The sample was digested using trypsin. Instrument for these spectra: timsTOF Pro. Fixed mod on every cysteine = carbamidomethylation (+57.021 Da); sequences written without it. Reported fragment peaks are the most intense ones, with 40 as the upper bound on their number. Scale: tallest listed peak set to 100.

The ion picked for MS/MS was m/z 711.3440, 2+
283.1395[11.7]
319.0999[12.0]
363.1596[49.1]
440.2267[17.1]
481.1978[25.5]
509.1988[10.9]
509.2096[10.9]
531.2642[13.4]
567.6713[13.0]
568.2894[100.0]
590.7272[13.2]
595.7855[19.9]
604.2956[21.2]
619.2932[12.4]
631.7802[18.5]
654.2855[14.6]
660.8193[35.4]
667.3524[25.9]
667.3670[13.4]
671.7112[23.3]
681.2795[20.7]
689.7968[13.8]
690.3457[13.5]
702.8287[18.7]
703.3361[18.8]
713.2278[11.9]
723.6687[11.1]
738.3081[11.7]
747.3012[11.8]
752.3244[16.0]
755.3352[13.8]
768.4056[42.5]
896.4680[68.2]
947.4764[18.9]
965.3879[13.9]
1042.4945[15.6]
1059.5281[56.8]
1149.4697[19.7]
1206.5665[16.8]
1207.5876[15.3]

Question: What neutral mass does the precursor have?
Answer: Applying (m/z − 1.00728) × 2 yields 1420.673 Da.

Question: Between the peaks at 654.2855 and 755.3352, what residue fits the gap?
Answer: A difference of 101.0497 is observed; it matches threonine (T), residue mass 101.0477.

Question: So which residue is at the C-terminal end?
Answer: Arginine, symbol R.

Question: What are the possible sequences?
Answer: TNFYQTVQQHR, high

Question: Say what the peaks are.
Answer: 568.2894 y4+, 896.4680 y7+, 1059.5281 y8+, 363.1596 b3+, 768.4056 y6+, 660.8193 y10++, 703.3361 parent-NH3++ isotope, 702.8287 parent-NH3++, 440.2267 y7-NH3++, 1042.4945 y8-NH3+, 654.2855 b5+, 755.3352 b6+, 667.3670 y5+, 738.3081 b6-NH3+, 509.1988 b4-NH3+

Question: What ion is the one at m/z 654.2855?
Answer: At m/z 654.2855: b5+, corresponding to the first 5 residues (TNFYQ), charge 1+.